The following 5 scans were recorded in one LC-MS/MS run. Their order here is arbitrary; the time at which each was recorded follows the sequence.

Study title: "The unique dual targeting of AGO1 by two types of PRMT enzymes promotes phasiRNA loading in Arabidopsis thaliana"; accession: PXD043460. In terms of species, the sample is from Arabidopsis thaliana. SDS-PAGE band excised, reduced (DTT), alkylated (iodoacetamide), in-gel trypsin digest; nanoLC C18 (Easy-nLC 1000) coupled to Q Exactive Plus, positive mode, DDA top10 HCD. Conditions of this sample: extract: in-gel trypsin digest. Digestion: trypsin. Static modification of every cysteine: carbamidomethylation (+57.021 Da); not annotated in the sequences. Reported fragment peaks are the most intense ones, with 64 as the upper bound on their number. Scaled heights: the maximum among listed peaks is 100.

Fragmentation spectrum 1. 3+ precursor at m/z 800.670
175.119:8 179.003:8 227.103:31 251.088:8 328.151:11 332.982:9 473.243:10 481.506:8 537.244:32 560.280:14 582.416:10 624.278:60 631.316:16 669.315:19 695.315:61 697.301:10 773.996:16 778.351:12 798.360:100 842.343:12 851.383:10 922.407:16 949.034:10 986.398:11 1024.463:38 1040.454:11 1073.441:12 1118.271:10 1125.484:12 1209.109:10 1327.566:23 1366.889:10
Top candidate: ARFYMEPETSDSGSM[Oxidation]ASGSM[Oxidation]AR
Estimated probability: 99%
Marked peaks: {"y1": 175.12, "internal EP": 227.10, "internal PET": 328.15, "y5-CH4SO": 473.24, "y5": 537.24, "y6-CH4SO": 560.28, "y6": 624.28, "y7-CH4SO": 631.32, "b5": 669.32, "y7": 695.32, "y8-CH4SO": 778.35, "b6": 798.36, "y8": 842.34, "y10-CH4SO": 922.41, "y10": 986.40, "b8": 1024.46, "y11": 1073.44, "b9": 1125.48, "b11": 1327.57}
RT: 70.2 min

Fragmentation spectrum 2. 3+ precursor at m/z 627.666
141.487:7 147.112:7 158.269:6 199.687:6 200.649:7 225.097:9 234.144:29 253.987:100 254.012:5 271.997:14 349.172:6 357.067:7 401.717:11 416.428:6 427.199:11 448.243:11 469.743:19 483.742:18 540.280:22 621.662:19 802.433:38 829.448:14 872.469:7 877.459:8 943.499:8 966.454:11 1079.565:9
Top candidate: HSVDRSGNILPGTVVDSK
Estimated probability: 99%
Marked peaks: {"y1": 147.11, "b2": 225.10, "y2": 234.14, "y3": 349.17, "y8^2": 401.72, "b8^2": 427.20, "y4": 448.24, "b9^2": 483.74, "b10^2": 540.28, "precursor-H2O^3": 621.66, "y8": 802.43, "y17^2": 872.47, "b10": 1079.57}
RT: 72.4 min

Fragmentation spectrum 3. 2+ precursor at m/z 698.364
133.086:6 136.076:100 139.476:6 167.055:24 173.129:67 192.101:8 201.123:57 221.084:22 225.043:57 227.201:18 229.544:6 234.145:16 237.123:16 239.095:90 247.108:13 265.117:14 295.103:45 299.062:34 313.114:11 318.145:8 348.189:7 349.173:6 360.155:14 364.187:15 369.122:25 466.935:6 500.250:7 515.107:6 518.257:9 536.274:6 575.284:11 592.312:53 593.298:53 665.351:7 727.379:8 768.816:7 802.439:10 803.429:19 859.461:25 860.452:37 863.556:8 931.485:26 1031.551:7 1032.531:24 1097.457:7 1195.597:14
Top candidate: SLYTAGPLPFDSK
Estimated probability: 99%
Marked peaks: {"Imm-Y": 136.08, "a2": 173.13, "b2": 201.12, "y2": 234.15, "internal YT-CO": 237.12, "internal YT-H2O": 247.11, "internal YT": 265.12, "y3": 349.17, "internal PFD": 360.16, "b3": 364.19, "b5-H2O": 518.26, "b5": 536.27, "b6-H2O": 575.28, "b6": 593.30, "b8": 803.43, "y8": 860.45, "y9": 931.49, "y10": 1032.53, "y11": 1195.60}
RT: 112.2 min

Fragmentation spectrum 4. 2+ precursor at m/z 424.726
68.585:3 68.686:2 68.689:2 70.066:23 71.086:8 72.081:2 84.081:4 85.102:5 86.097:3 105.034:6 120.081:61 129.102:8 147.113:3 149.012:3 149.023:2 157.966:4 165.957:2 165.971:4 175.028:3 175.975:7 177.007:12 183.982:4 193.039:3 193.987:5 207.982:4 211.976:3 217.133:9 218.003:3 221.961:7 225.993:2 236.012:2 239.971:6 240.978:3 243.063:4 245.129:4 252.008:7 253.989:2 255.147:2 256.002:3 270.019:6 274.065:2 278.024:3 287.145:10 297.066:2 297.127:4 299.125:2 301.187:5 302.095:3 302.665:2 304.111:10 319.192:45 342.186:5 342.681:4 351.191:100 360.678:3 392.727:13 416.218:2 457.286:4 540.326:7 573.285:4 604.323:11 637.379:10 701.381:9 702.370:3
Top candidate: FPM[Oxidation]RPGK
Estimated probability: 95%
Marked peaks: {"Imm-P": 70.07, "Imm-K-NH3": 84.08, "Imm-F": 120.08, "y1-H2O": 129.10, "y1": 147.11, "a2": 217.13, "b2": 245.13, "y3": 301.19, "y5^2": 302.67, "y6-CH4SO^2": 319.19, "y6-NH3^2": 342.68, "y6^2": 351.19, "precursor-CH4SO^2": 392.73, "y4": 457.29, "y5-CH4SO": 540.33, "y5": 604.32, "y6-CH4SO": 637.38, "y6": 701.38}
RT: 32.5 min

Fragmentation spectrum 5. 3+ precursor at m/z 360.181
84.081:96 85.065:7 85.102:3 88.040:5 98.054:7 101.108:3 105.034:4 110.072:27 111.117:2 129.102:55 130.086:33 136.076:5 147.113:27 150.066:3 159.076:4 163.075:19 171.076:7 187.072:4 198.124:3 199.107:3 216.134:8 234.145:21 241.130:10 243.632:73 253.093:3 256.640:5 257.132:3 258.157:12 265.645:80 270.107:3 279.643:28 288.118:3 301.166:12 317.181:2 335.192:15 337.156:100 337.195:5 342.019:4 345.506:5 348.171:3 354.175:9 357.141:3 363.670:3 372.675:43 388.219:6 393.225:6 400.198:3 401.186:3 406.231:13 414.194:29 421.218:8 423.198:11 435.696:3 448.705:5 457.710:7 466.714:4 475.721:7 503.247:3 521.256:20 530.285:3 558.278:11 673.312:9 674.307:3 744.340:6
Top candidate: TRYHDATSK
Estimated probability: 99%
Marked peaks: {"Imm-K-NH3": 84.08, "Imm-D": 88.04, "Imm-K": 101.11, "Imm-H": 110.07, "y1-H2O": 129.10, "y1-NH3": 130.09, "Imm-Y": 136.08, "y1": 147.11, "internal DA-CO": 159.08, "internal DA": 187.07, "y2-H2O": 216.13, "y2": 234.15, "b2-NH3": 241.13, "internal HD": 253.09, "b2": 258.16, "internal DAT-H2O": 270.11, "b4^2": 279.64, "internal DAT": 288.12, "y3-H2O": 317.18, "y3": 335.19, "b5^2": 337.16, "precursor-H2O^3": 354.18, "b6-H2O^2": 363.67, "b6^2": 372.68, "y4-H2O": 388.22, "a3": 393.23, "y4": 406.23, "b7-H2O^2": 414.19, "b3": 421.22, "b7^2": 423.20, "b8-H2O^2": 457.71, "b8^2": 466.71, "y5-H2O": 503.25, "y5": 521.26, "a4": 530.29, "b4": 558.28, "b6": 744.34}
RT: 23.0 min